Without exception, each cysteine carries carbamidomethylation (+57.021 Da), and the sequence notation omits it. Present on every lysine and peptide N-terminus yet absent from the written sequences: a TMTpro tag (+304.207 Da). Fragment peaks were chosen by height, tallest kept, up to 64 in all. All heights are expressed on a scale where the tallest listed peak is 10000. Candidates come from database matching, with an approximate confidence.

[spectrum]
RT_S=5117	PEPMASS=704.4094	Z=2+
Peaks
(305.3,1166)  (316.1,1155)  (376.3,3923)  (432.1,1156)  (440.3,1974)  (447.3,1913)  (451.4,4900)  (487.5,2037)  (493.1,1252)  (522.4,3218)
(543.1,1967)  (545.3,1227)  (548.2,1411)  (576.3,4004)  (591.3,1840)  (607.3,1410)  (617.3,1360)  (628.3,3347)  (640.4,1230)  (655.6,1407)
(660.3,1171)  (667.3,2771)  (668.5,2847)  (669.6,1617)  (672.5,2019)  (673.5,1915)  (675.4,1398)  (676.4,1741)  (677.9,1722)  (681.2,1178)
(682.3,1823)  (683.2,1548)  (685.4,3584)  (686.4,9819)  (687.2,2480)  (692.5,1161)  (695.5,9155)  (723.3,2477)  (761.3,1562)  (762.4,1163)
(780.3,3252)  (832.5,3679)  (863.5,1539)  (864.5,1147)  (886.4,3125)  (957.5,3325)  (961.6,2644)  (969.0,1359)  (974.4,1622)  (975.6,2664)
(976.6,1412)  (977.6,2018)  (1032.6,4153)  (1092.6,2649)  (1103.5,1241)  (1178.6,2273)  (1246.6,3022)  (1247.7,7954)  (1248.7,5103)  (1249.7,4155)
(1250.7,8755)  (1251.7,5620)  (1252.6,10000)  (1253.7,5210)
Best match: AAEFYAK (0.99)
PTMs: only the fixed ones | Monoisotopic mass: 1406.8055 Da | Precursor mass error: -0.9 ppm | Source protein: 1-acyl-sn-glycerol-3-phosphate acyltransferase beta (AGPAT2, O15120) | Protein positions: 23-29 | Precursor neutral mass: 1406.804 Da | Order not shown by the fragments: none
What each peak is: 376.3 [b1], 447.3 [b2], 451.4 [y1], 522.4 [y2], 548.2 [a3], 576.3 [b3], 667.3 [y3-H2O], 685.4 [y3], 695.5 [prec-H2O(2+)], 723.3 [b4], 832.5 [y4], 886.4 [b5], 957.5 [b6], 961.6 [y5], 1032.6 [y6]

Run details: Species of origin: Homo sapiens. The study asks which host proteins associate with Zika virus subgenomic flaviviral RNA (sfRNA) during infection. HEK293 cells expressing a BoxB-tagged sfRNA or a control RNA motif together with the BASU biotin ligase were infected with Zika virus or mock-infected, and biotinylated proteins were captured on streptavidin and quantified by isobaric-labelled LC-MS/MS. Sample details: strain: HEK293; material: streptavidin pulldown of cell lysate; extract: biotinylated proteins (BASU proximity labelling, streptavidin enrichment); mixed conditions: ZIKV sfRNA-BoxB or control RNA motif, Zika virus or mock infection. enzyme=trypsin. MS/MS on Q Exactive HF, fragmentation by CID. MS2 resolution: low (0.5 m/z tolerance).